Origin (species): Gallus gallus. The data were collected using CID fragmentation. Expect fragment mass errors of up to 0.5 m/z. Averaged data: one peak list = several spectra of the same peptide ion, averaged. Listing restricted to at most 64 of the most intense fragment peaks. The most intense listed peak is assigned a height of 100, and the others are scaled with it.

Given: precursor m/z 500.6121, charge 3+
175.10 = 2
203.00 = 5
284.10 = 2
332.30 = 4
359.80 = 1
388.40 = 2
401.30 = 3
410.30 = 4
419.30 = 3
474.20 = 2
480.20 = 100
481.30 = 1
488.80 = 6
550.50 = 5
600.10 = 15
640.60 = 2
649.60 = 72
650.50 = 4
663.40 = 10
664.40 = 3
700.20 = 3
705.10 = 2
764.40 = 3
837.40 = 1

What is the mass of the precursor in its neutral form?
Using (m/z − 1.00728) × 3, the mass is 1498.814 Da.

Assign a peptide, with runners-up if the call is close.
1) TTVVVHVTPSFQGK	99%

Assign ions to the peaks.
649.60 is y_12++, 600.10 is y_11++, 663.40 is y_6, 203.00 is b_2, 550.50 is y_10++, 410.30 is b_8-H2O++, 419.30 is b_8++, 764.40 is y_7, 700.20 is y_13++, 401.30 is b_4, 664.40 is y_6 isotope

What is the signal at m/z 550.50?
Identity of m/z 550.50: y_10++ - the last 10 residues (VHVTPSFQGK), charge 2+.